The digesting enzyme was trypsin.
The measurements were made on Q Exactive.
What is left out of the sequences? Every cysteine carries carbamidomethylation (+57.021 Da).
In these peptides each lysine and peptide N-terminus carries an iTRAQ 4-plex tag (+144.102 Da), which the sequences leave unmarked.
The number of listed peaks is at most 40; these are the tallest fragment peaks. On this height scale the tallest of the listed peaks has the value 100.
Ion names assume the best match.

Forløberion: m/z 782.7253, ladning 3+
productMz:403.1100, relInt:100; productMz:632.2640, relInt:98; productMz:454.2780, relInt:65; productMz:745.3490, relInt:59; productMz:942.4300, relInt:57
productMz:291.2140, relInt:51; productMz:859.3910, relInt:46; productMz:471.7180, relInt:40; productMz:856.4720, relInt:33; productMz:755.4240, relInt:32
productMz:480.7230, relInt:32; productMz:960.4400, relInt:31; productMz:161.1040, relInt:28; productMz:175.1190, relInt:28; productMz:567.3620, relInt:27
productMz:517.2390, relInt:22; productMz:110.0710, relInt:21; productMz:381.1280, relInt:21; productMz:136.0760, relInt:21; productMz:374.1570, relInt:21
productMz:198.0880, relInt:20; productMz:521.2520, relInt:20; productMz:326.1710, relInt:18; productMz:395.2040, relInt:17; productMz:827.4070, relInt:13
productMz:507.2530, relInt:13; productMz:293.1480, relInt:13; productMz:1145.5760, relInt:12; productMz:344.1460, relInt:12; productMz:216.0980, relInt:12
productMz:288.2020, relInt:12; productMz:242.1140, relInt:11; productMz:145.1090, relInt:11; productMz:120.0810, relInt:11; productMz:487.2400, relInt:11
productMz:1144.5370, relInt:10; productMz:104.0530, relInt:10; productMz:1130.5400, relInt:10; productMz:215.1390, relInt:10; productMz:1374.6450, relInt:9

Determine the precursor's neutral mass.
The neutral mass is 2345.154 Da, from (m/z − 1.00728) × 3.

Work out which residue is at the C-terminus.
Lysine [K].

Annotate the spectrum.
mz,ion
632.2640,b5
454.2780,y2
745.3490,b6
942.4300,b8-H2O
291.2140,y1
859.3910,b7
856.4720,y6
755.4240,y5
960.4400,b8
567.3620,y3
517.2390,b4
136.0760,immonium Y
198.0880,internal NT-H2O
1145.5760,y9
344.1460,internal DDL
216.0980,internal NT
145.1090,intact tag
104.0530,immonium M
1130.5400,b10

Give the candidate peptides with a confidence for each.
GAEDDLNTVAAGTMTGMLYK, probability 99%

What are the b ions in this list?
b4, b5, b6, b7, b8 and b10.

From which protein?
Mitochondrial import inner membrane translocase subunit Tim23 (Timm23, Q9WTQ8), residues 150 to 169.